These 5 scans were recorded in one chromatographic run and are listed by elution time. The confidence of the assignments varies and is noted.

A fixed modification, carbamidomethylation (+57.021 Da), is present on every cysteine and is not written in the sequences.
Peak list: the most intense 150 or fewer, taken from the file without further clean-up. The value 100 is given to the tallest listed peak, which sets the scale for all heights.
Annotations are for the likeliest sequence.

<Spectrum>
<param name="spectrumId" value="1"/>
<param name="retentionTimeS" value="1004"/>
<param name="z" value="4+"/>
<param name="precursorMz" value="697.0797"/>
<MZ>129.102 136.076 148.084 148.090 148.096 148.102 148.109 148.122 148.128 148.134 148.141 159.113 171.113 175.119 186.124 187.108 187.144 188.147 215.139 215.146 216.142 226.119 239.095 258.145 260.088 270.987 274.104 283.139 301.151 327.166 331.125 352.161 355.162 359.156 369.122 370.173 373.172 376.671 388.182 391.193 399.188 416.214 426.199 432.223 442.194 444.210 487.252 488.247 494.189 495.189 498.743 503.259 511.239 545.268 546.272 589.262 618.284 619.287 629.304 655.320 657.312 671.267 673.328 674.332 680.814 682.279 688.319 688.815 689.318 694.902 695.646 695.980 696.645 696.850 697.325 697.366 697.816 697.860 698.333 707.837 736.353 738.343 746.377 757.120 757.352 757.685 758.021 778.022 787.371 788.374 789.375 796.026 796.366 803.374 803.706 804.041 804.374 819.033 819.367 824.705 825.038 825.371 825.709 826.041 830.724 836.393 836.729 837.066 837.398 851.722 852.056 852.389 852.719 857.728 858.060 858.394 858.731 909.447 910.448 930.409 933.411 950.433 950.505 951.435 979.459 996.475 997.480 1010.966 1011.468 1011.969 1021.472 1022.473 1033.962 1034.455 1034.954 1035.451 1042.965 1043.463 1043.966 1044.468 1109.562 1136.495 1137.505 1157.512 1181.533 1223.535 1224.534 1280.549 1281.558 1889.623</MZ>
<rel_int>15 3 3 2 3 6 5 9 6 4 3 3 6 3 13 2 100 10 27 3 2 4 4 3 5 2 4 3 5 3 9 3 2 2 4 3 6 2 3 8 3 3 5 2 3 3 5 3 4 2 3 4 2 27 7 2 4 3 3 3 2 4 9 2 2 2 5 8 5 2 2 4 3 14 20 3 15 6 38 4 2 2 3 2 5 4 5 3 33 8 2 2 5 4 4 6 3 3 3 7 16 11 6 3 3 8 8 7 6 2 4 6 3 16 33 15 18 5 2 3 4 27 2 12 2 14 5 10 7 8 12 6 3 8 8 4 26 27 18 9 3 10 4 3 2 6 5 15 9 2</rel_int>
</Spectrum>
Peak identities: y1-H2O at 129.102; imm(Y) at 136.076; a2 at 187.144; a2 isotope at 188.147; b2 at 215.139; b2 isotope at 216.142; int. SDG at 260.088; int. DTG at 274.104; y3-NH3 at 301.151; int. PQT at 327.166; int. TDN at 331.125; int. VSDG at 359.156; int. SDGK at 388.182; y4 at 432.223; int. PQTD at 442.194; y9(2+) at 498.743; y5 at 503.259; y6 at 618.284; y6 isotope at 619.287; y12(2+) at 657.312; int. PQTDND at 671.267; y13(2+) at 707.837; y20(3+) at 738.343; y7 at 746.377; y21(3+) at 757.352; y21(3+) isotope at 757.685; y21(3+) 2nd isotope at 758.021; y23(3+) at 824.705; y23(3+) isotope at 825.038; y23(3+) 2nd isotope at 825.371; y23(3+) 3rd isotope at 825.709; y24(3+) at 857.728; y24(3+) isotope at 858.060; y24(3+) 2nd isotope at 858.394; y24(3+) 3rd isotope at 858.731; y8 at 909.447; y8 isotope at 910.448; y17(2+) at 930.409; y9 at 996.475; y9 isotope at 997.480; y19-CH4SO(2+) at 1010.966; y19-CH4SO(2+) isotope at 1011.468; y19-CH4SO(2+) 2nd isotope at 1011.969; y19-H2O(2+) at 1033.962; y19-NH3(2+) at 1034.455; y19-NH3(2+) isotope at 1034.954; y19-NH3(2+) 2nd isotope at 1035.451; y19(2+) at 1042.965; y19(2+) isotope at 1043.463; y19(2+) 2nd isotope at 1043.966; y19(2+) 3rd isotope at 1044.468; y10 at 1109.562
Interpretation: TIVSDGKPQTDNDTGM[+15.9949]ISYKDANGNK, 0.99
PTMs: oxidation on M16
Calculated mass: 2784.2872 Da
Bonds covered: 15 of 25
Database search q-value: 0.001

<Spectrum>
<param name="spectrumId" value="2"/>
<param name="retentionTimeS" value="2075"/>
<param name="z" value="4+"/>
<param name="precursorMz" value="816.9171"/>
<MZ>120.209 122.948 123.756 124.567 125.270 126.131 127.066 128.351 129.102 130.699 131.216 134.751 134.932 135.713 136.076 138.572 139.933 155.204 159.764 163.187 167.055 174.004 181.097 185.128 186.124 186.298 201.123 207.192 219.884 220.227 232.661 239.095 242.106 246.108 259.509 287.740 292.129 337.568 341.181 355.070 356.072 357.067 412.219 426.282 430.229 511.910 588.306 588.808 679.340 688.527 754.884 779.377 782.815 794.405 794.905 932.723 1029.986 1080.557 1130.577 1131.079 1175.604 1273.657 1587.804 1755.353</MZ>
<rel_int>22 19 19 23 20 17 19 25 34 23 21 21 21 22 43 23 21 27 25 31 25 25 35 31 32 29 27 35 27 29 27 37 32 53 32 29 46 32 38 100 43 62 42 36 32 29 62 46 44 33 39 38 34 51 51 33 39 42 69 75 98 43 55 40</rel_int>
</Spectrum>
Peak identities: y1-H2O at 129.102; imm(Y) at 136.076; b3 at 246.108; b4-H2O at 341.181; b5-H2O at 412.219; b5 at 430.229; y11(2+) at 588.306; y11(2+) isotope at 588.808; y6 at 679.340; y15(2+) at 794.405; y15(2+) isotope at 794.905; y22(2+) at 1130.577; y22(2+) isotope at 1131.079; y11 at 1175.604; y15 at 1587.804
Interpretation: SASLAYQNAVTAVSEGKPDSIPAAEKFAAENK, 0.60; or other, 0.40

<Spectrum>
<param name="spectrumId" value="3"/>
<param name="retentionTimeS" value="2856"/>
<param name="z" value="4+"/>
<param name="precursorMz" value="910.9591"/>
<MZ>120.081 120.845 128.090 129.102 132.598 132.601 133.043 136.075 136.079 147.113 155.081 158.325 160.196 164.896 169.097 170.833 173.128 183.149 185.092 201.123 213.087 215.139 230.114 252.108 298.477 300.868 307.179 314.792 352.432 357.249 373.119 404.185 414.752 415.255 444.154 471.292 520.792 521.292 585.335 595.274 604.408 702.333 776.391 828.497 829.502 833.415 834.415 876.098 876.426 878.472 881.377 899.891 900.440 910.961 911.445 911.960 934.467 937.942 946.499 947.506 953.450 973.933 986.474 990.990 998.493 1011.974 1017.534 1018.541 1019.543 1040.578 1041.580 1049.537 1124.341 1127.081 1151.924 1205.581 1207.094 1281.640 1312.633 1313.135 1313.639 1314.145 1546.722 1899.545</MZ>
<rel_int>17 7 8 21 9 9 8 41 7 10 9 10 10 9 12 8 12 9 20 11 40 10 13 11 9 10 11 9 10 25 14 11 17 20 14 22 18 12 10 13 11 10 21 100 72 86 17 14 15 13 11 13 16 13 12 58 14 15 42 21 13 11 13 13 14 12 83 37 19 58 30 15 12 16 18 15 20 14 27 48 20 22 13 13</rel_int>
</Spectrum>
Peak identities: imm(F) at 120.081; y1-H2O at 129.102; imm(C(cam)) at 133.043; y1 at 147.113; int. AP at 169.097; int. TV-CO at 173.128; int. SP at 185.092; int. TV at 201.123; int. PD at 213.087; int. IT at 215.139; int. TQ at 230.114; y3 at 357.249; int. PDC at 373.119; y7(2+) at 414.752; int. APDC at 444.154; y4 at 471.292; y9(2+) at 520.792; y9(2+) isotope at 521.292; b8 at 776.391; y7 at 828.497; y7 isotope at 829.502; b9 at 833.415; b9 isotope at 834.415; y17(2+) at 934.467; b10 at 946.499; b10 isotope at 947.506; b11 at 1017.534; b11 isotope at 1018.541; b11 2nd isotope at 1019.543; y9 at 1040.578; y9 isotope at 1041.580; y24(2+) at 1312.633; y24(2+) isotope at 1313.135; y24(2+) 2nd isotope at 1313.639; y24(2+) 3rd isotope at 1314.145
Interpretation: KTGEAFAAGLAPDCAITVHTQADTSSPDPLFNPLK, 0.90
PTMs: only the fixed ones
Calculated mass: 3639.7879 Da
Bonds covered: 10 of 34
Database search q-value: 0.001

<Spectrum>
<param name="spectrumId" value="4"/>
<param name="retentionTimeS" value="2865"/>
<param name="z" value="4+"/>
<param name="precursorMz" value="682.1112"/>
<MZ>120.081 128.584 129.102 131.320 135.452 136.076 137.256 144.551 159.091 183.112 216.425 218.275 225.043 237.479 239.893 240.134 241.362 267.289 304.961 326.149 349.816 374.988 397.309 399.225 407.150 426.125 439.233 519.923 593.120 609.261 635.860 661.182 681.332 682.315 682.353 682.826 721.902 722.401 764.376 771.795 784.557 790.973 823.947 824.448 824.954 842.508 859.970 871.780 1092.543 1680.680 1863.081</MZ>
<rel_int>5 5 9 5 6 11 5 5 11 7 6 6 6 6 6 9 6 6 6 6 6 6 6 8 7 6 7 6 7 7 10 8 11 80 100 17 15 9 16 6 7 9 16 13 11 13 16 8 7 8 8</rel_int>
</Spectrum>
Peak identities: imm(F) at 120.081; int. GELV at 399.225; b8(2+) at 439.233; y12(2+) at 635.860; y14(2+) at 721.902; y14(2+) isotope at 722.401; b7 at 764.376; y16(2+) at 823.947; y16(2+) isotope at 824.448; y16(2+) 2nd isotope at 824.954; y8 at 842.508
Interpretation: IPADHMVLMAGFTAGNEKGELVVLGR, 0.60; or other, 0.40

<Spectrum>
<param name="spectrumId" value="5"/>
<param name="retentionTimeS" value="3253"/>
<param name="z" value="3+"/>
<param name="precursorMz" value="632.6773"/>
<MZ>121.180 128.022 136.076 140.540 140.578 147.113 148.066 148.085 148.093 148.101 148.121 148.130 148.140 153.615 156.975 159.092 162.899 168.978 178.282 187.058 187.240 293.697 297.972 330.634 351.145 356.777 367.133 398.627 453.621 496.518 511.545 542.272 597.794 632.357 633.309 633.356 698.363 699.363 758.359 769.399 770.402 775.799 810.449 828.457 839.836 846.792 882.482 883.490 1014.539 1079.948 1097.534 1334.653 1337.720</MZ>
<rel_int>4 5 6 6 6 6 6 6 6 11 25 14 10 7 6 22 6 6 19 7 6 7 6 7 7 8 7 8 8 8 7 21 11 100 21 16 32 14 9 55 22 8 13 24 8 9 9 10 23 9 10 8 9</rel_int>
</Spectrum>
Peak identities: imm(Y) at 136.076; imm(W) at 159.092; y4 at 542.272; y6 at 698.363; y6 isotope at 699.363; y7 at 769.399; y7 isotope at 770.402; b8-H2O at 810.449; b8 at 828.457; y8 at 882.482; b9 at 1014.539; b13-NH3 at 1337.720
Interpretation: IRSVDVGTWIAGVGYRF, 0.90
PTMs: none
Calculated mass: 1895.0054 Da
Bonds covered: 5 of 16
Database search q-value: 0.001

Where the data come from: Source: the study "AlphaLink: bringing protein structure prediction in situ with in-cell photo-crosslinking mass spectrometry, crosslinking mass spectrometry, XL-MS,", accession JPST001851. Organism of origin: Escherichia coli. Sample details: run type: fraction series; strain: K12; material: cells; treatment: photo-leucine labelling and in-cell UV crosslinking; dose: 0.75 mM photo-leucine; time: 22 h growth; medium: M9 minimal medium with 0.2% glucose; extract: membrane fraction, crosslinked peptides enriched by SCX and SEC; fraction: SCX18_SEC6. The digesting enzyme was trypsin. The instrument in this experiment was Orbitrap Fusion Lumos.